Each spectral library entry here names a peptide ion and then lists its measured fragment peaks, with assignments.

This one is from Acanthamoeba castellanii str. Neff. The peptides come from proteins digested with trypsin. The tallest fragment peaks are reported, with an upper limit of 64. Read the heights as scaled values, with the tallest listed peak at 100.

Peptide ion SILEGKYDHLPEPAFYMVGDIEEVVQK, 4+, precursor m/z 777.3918
102.056 : 3 [immonium E], 104.054 : 22 [immonium M], 120.081 : 13 [immonium F],
129.102 : 4 [y1-H2O], 130.087 : 3 [y1-NH3], 136.076 : 36 [immonium Y],
147.113 : 6 [y1], 169.098 : 3 [int(PA)], 173.129 : 12 [a2],
201.124 : 18 [b2], 203.121 : 3, 210.026 : 9,
227.103 : 3 [int(PE)], 240.135 : 3, 243.134 : 7 [int(LE)],
257.161 : 4 [y2-H2O], 258.145 : 6 [y2-NH3], 259.093 : 3 [int(EE)],
272.124 : 4 [int(VGD)], 275.171 : 9 [y2], 314.208 : 6 [b3],
316.166 : 3 [int(PAF)], 374.240 : 13 [y3], 395.192 : 3 [int(PEPA)],
443.252 : 3 [b4], 473.310 : 6 [y4], 542.261 : 4 [int(PEPAF)],
579.277 : 3, 602.351 : 12 [y5], 643.297 : 6,
705.323 : 3 [int(PEPAFY)], 713.370 : 2, 731.395 : 32 [y6],
742.361 : 5, 749.365 : 5, 749.877 : 5,
831.402 : 2, 835.437 : 13, 840.404 : 2,
844.478 : 10 [y7], 849.934 : 3, 916.968 : 8,
922.451 : 3 [b16-NH3++], 959.506 : 14 [y8], 997.489 : 2,
1016.527 : 68 [y9], 1043.507 : 4 [b9], 1115.597 : 11 [y10],
1132.031 : 5, 1132.550 : 8, 1156.609 : 8 [b10],
1157.599 : 6, 1247.630 : 2, 1382.683 : 17,
1549.690 : 2, 1550.788 : 41 [b14], 1660.792 : 14,
1680.813 : 3, 1697.856 : 87 [b15], 1792.835 : 9,
1833.904 : 10, 1860.916 : 100 [b16], 1991.961 : 37 [b17],
2265.044 : 12
Confidence: 0.99

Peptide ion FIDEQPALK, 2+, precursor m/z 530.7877
101.071 : 4 [immonium Q], 110.072 : 5, 120.081 : 68 [immonium F],
129.102 : 10 [y1-H2O], 130.086 : 3 [y1-NH3], 136.076 : 4,
141.102 : 1 [int(PA-CO)], 147.113 : 5 [y1], 169.097 : 4 [int(PA)],
175.119 : 4, 178.053 : 1, 185.165 : 2,
201.123 : 1 [int(ID-CO)], 205.101 : 1, 209.104 : 2,
210.025 : 4, 211.010 : 2, 217.082 : 1 [int(DE-CO)],
228.135 : 1, 229.118 : 1 [int(ID)], 233.165 : 72 [a2],
239.114 : 2, 242.150 : 1, 242.185 : 1 [y2-H2O],
245.076 : 3 [int(DE)], 258.108 : 1 [int(EQ)], 260.196 : 5 [y2],
261.160 : 8 [b2], 282.181 : 5 [int(PAL)], 297.155 : 1 [int(QPA)],
313.187 : 1, 331.235 : 1 [y3], 373.136 : 8 [int(DEQ)],
376.187 : 3 [b3], 397.206 : 1, 428.287 : 43 [y4],
470.185 : 2 [int(DEQP)], 486.219 : 1 [int(IDEQ)], 524.329 : 1,
538.336 : 3, 539.321 : 7 [y5-NH3], 541.224 : 7,
545.285 : 6, 556.346 : 5 [y5], 590.327 : 1,
591.254 : 1, 623.397 : 1, 636.300 : 1,
654.312 : 6, 667.380 : 3 [y6-H2O], 682.885 : 1,
683.352 : 1, 685.389 : 12 [y6], 705.345 : 2,
782.406 : 2 [y7-H2O], 783.388 : 3 [y7-NH3], 800.415 : 100 [y7],
810.396 : 1, 818.403 : 3, 833.419 : 1,
847.426 : 1, 889.449 : 2, 895.492 : 2 [y8-H2O],
913.499 : 16 [y8]
Confidence: 0.99